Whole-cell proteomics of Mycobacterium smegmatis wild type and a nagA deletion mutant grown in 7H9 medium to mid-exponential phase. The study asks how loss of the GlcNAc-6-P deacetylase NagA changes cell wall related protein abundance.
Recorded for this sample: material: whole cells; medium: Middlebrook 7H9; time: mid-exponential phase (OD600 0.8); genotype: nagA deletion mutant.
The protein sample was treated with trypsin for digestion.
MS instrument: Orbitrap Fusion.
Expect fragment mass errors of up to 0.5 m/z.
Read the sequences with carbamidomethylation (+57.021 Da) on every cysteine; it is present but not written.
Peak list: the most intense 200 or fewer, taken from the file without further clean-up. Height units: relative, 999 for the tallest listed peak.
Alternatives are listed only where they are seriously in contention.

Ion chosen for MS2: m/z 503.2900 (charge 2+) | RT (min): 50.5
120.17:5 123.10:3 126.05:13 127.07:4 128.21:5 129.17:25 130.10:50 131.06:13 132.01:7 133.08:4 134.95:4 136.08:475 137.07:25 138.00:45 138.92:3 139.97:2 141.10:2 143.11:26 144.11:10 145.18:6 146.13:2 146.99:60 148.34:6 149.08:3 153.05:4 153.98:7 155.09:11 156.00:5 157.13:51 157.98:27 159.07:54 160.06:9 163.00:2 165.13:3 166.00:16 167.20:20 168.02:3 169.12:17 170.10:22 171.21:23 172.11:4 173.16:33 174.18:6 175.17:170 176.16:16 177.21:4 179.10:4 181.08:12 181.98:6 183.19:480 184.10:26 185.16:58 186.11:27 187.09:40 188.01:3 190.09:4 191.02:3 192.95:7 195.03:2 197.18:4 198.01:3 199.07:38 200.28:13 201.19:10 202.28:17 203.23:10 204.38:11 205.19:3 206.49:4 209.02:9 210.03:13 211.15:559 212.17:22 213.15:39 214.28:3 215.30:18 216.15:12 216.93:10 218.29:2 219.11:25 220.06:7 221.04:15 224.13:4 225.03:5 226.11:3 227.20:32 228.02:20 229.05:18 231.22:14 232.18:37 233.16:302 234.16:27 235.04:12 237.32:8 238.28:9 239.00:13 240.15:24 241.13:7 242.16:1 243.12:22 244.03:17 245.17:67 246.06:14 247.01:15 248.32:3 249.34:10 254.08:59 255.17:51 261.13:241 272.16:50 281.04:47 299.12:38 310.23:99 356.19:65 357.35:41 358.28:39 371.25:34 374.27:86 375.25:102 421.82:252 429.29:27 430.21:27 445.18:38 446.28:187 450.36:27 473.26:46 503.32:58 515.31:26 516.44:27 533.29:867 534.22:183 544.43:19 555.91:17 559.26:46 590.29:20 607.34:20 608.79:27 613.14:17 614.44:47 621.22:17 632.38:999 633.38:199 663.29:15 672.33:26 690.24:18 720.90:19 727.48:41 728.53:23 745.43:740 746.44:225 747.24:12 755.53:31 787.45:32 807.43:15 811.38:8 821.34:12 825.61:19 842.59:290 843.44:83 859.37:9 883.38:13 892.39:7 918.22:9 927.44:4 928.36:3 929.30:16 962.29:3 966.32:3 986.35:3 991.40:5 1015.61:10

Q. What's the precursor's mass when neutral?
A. It comes to 1004.565 Da, via (m/z − 1.00728) × 2.

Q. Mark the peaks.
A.
157.13 y1-H2O
175.17 y1
233.16 a2
243.12 b2-H2O
245.17 y2-NH3
261.13 b2
356.19 b3-H2O
374.27 b3
375.25 y3
421.82 y8++
429.29 y4-NH3
446.28 y4
473.26 b4
515.31 y5-H2O
533.29 y5
534.22 y5 isotope
614.44 y6-H2O
632.38 y6
633.38 y6 isotope
727.48 y7-H2O
745.43 y7
746.44 y7 isotope
842.59 y8
843.44 y8 isotope

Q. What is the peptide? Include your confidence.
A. YPLVSAISR (probable); alternatively AITIGAFANK (unlikely)
More than one peptide fits the precursor and some of the fragments.

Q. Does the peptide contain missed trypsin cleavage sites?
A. None.

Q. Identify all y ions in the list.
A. y1, y3, y4, y5, y6, y7 and y8.

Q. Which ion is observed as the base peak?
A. The ion y6 accounts for m/z 632.38: the last 6 residues (VSAISR), charge 1+.